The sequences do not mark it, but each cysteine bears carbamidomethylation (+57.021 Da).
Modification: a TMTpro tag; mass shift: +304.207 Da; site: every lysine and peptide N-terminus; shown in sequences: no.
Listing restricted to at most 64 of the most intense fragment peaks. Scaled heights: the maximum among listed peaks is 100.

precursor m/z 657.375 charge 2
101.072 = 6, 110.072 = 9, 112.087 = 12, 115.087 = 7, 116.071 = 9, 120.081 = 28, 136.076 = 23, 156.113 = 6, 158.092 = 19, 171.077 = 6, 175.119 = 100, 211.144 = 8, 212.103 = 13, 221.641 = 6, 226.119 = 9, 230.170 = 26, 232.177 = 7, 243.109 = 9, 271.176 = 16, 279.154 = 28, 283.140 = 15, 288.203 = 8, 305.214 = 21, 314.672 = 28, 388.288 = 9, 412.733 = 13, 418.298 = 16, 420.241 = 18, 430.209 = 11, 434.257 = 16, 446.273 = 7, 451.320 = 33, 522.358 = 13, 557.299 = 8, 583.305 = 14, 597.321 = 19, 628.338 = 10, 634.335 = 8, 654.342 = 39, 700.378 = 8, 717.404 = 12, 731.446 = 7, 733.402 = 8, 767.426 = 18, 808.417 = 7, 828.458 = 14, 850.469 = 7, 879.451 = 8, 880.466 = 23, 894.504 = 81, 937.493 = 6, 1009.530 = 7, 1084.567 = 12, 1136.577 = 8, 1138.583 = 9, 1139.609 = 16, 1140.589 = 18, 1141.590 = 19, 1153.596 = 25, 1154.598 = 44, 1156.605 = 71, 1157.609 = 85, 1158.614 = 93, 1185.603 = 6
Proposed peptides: {"DYALTSALR": "confident"}
Mods: only the fixed ones | Chemical formula: C52[13C]7H97N13[15N]2O18 | Share of listed intensity explained: 31% | Backbone bonds with an ion: 7 of 8 | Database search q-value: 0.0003 | Organism: Arabidopsis thaliana | Neutral mass: 1312.735 Da
Peak labels:
- R-NH3 immonium, 112.087
- Y immonium, 136.076
- y(1)-NH3, 158.092
- y(1), 175.119
- y(2)-NH3, 271.176
- y(2), 288.203
- tag ion, 305.214
- b(1), 420.241
- y(4), 446.273
- b(2), 583.305
- b(3), 654.342
- y(7), 731.446
- b(4), 767.426
- b(5)-H2O, 850.469
- y(8), 894.504
- b(6)-H2O, 937.493

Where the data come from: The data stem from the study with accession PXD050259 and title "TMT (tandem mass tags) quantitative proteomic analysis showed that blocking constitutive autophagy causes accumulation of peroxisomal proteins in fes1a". The sample is from Arabidopsis thaliana. Nine-day-old seedlings were lysed in SDT buffer, digested with trypsin by FASP, and 100 µg peptides per sample were TMT-labelled. The pooled peptides were fractionated and analysed by LC-MS/MS on a Q Exactive HF. Protein digestion was performed with trypsin. Instrument: Q Exactive HF; fragmentation: HCD.